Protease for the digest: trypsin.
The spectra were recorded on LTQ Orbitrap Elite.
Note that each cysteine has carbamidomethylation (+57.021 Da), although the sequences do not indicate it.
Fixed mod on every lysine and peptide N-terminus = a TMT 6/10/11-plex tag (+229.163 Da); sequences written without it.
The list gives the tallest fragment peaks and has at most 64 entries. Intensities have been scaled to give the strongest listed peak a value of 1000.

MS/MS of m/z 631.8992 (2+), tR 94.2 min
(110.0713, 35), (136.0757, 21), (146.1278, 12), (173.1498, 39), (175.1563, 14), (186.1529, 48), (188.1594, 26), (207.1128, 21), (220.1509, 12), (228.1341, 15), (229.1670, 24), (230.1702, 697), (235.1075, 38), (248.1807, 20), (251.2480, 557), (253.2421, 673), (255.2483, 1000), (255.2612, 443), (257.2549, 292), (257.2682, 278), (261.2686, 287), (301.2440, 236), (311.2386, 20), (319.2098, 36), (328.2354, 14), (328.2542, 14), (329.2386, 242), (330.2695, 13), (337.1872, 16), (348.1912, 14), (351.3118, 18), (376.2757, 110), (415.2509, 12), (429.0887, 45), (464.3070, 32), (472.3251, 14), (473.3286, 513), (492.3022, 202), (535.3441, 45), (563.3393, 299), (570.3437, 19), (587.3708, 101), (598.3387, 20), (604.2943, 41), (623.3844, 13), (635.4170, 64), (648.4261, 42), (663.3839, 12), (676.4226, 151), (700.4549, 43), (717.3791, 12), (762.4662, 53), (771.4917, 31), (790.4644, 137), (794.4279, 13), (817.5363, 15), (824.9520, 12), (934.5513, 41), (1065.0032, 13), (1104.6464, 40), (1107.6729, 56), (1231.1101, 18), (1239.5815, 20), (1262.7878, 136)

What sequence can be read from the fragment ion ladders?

A neutral mass of 1261.784 Da follows from the precursor at m/z 631.8992 with charge 2+.

y ions read from the C-terminal end; the starting point is water plus a proton (19.018):
y1 376.2757: +357.2579 = K(+229.16)
y2 473.3286: +97.0529 = P
y3 587.3708: +114.0422 = N
y4 700.4549: +113.0841 = L/I
y5 771.4917: +71.0368 = A
y6 934.5513: +163.0596 = Y
Mass difference, last y ion to MH+: 328.24 = V with the terminal +229.16

b-ion series, N-terminus onward, starting at 1.007 (a proton):
b1 329.2386: +328.2313 = V with the terminal +229.16
b2 492.3022: +163.0636 = Y
b3 563.3393: +71.0371 = A
b4 676.4226: +113.0833 = L/I
b5 790.4644: +114.0418 = N
Whole peptide (MH+, less water) minus the last b ion: 454.32 = a gap that could be K(+229.16) + P

Record: peptide VYALNPK, matched; mass 1261.780 Da, calculated. Note that the steps do not separate L from I.

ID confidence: 99%
Explained peaks: y1 376.28; y2 473.33; y3 587.37; y4 700.45; y5 771.49; y6 934.55; b1 329.24; b2 492.30; b3 563.34; b4 676.42; b5 790.46; y3-NH3 570.34; a1 301.24; a2 464.31; a3 535.34; a4 648.43; a5 762.47; prec-NH3++ 623.38; prec 1262.79; internal YAL 348.19; imm. Y 136.08; whole tag 230.17